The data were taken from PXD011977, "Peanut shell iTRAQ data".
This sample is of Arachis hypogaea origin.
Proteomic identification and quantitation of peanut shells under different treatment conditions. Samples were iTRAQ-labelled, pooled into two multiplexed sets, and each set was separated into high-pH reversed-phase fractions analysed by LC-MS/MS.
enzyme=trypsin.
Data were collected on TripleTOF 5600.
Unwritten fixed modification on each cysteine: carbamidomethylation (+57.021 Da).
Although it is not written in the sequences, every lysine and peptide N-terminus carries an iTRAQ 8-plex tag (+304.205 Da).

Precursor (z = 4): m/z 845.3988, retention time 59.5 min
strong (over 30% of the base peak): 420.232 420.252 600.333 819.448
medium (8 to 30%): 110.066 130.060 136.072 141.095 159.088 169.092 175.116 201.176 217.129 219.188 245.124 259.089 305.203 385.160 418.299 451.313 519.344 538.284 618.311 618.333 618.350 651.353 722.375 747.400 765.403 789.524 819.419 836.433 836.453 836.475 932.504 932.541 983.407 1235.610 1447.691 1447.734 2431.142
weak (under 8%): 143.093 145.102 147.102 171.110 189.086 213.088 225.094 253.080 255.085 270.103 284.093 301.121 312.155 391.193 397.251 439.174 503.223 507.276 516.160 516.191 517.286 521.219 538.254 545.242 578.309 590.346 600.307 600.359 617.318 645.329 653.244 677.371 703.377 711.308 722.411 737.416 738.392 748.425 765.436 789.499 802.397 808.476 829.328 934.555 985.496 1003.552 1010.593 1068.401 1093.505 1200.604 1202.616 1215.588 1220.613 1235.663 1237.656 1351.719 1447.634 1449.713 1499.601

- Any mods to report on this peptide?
  No reportable modification.

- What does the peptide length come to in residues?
  Peptide length = 26 residues.

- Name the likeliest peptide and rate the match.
  DPTFALPFWNWDHPDGMDIPAIFTDR, 99%

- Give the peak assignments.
  175.116 y1, 391.193 y3, 420.232 b1, 517.286 b2, 538.254 y4, 590.346 a3, 600.333 b3-H2O, 618.311 y11++, 618.333 b3, 651.353 y5, 722.375 y6, 747.400 b4-H2O, 765.403 b4, 802.397 y7-NH3, 819.448 y7, 836.453 b5, 932.504 y8, 1093.505 y18++, 1235.610 y11, 1447.691 y13